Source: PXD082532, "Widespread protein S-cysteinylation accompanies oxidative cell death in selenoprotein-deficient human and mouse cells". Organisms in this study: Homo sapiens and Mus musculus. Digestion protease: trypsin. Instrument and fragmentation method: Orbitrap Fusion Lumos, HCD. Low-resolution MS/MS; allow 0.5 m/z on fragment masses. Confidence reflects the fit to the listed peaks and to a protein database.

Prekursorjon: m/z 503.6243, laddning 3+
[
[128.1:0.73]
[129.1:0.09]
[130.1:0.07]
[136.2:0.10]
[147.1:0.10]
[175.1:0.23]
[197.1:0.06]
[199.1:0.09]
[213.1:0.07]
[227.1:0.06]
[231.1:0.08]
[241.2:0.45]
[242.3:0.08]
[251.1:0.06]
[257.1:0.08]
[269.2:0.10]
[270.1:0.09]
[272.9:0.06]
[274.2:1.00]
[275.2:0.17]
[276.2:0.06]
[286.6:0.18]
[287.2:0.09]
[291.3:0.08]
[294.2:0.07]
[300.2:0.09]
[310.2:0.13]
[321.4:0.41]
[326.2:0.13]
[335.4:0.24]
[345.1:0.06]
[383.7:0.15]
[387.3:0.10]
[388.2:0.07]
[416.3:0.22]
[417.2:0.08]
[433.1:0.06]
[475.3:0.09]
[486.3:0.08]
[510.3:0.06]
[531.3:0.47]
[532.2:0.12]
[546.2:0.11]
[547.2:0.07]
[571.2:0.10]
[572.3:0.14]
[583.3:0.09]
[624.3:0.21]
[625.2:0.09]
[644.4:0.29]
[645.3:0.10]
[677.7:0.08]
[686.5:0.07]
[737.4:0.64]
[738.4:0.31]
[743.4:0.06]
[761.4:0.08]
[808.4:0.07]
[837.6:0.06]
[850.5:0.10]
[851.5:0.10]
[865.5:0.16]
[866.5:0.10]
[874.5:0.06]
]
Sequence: (ac)-LYRPPPVLDALGR
Confidence: moderate
Neutral mass: 1507.851 Da
Fragment annotation:
175.1  y1
345.1  y3
416.3  y4
531.3  y5
644.4  y6
743.4  y7
475.3  b3
572.3  b4
286.6  b4^2
335.4  b5^2
383.7  b6^2
865.5  b7
583.3  b10^2
128.1  a1
291.3  a2
136.2  immonium Y
417.2  y4 13C
532.2  y5 13C
645.3  y6 13C
866.5  b7 13C